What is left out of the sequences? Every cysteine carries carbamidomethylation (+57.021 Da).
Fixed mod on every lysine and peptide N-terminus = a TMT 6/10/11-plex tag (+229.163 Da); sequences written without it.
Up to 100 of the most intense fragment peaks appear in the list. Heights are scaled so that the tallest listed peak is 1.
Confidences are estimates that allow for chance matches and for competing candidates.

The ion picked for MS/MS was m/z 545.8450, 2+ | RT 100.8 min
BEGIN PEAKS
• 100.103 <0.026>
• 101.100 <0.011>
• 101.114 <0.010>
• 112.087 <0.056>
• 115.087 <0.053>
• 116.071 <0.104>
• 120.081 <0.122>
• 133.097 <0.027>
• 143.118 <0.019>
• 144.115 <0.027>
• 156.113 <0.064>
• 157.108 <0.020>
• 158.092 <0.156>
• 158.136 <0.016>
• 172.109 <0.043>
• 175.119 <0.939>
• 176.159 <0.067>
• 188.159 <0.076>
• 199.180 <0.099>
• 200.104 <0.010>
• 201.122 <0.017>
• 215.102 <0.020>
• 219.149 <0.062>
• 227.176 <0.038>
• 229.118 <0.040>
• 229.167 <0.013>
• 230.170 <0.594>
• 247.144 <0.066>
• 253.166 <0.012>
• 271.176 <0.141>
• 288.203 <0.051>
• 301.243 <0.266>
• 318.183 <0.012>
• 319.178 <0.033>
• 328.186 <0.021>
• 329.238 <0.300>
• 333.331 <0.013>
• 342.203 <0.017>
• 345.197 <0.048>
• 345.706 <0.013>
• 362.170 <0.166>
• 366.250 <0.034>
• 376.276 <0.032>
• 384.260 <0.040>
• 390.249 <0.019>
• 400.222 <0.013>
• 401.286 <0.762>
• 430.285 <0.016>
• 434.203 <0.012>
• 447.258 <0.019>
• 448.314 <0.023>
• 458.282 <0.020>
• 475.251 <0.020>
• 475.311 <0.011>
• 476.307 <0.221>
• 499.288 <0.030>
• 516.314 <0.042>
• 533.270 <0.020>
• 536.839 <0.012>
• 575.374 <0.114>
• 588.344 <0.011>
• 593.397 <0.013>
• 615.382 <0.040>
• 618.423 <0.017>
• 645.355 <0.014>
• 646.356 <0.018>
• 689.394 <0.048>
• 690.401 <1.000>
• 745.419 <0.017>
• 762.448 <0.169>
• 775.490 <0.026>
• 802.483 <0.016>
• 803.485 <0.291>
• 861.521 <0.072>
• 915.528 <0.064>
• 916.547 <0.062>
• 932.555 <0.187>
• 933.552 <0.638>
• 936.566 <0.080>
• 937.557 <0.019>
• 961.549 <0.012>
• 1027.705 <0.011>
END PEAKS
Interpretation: VFVDLIR - 99%
Elemental formula: C49[13C]4H88N11[15N]O12; Matched intensity: 73%; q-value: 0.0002; Measured neutral mass: 1089.675 Da
Assignments: 112.087 imm R-NH3, 120.081 imm F, 157.108 y(1)-H2O, 158.092 y(1)-NH3, 175.119 y(1), 199.180 int LI-CO, 201.122 int DL-CO, 215.102 int VD, 219.149 int FV-CO, 227.176 int LI, 229.118 int DL, 230.170 cleaved tag, 247.144 int FV, 271.176 y(2)-NH3, 288.203 y(2), 301.243 a(1), 328.186 int VDL, 329.238 b(1), 342.203 int DLI, 362.170 int FVD, 384.260 y(3)-NH3, 401.286 y(3), 448.314 a(2), 475.251 int FVDL, 476.307 b(2), 499.288 y(4)-NH3, 516.314 y(4), 536.839 p-H2O 2+, 575.374 b(3), 615.382 y(5), 690.401 b(4), 745.419 y(6)-NH3, 762.448 y(6), 775.490 a(5), 803.485 b(5)

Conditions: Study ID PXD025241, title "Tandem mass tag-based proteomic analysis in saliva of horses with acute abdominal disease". The sample derives from Equus caballus. The sample: material: saliva; mixed conditions: acute abdominal disease and healthy horses with pooled internal standard. The protease used was trypsin. Acquisition was done on Q Exactive Plus.